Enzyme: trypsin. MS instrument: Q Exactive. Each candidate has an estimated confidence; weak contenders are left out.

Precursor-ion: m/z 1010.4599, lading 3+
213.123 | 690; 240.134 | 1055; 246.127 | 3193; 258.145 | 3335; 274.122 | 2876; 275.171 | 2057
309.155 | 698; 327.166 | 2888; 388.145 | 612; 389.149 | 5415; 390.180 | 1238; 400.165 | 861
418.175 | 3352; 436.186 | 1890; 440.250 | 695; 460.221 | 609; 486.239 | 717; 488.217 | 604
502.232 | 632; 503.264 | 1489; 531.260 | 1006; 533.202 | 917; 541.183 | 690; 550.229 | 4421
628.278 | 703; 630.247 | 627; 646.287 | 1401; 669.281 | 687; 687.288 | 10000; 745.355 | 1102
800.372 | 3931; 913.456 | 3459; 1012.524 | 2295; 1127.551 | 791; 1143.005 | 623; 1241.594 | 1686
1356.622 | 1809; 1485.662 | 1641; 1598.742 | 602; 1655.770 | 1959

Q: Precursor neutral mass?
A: A neutral mass of 3028.358 Da follows from (m/z − 1.00728) × 3.

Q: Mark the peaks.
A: y3 = 436.186, y4 = 550.229, y5 = 687.288, y6 = 800.372, y7 = 913.456, y8 = 1012.524, y9 = 1127.551, y10 = 1241.594, y11 = 1356.622, y12 = 1485.662, y13 = 1598.742, y14 = 1655.770, y21^2 = 1143.005, b3 = 258.145, b4 = 418.175, b5 = 531.260, b6 = 646.287, b7 = 745.355, y4-NH3 = 533.202, y5-H2O = 669.281, b3-H2O = 240.134, b4-H2O = 400.165, b6-H2O = 628.278, a4 = 390.180, a5 = 503.264, internal LC[+57.0215]-CO = 246.127, internal LC[+57.0215] = 274.122, internal SGDQ = 388.145, internal C[+57.0215]LD = 389.149, internal C[+57.0215]LDV = 488.217, internal LC[+57.0215]LD = 502.232, internal HNC[+57.0215]E = 541.183

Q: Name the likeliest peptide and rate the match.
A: SGLC[+57.0215]LDVSGDQGGQGLEDNDVLIHNC[+57.0215]EK
P(correct): 0.99

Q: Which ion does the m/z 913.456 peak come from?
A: m/z 913.456, ion y7, the last 7 residues (LIHNCEK), charge 1+.

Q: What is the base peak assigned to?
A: The peak at m/z 687.288 belongs to y5, i.e. the last 5 residues (HNCEK), charge 1+.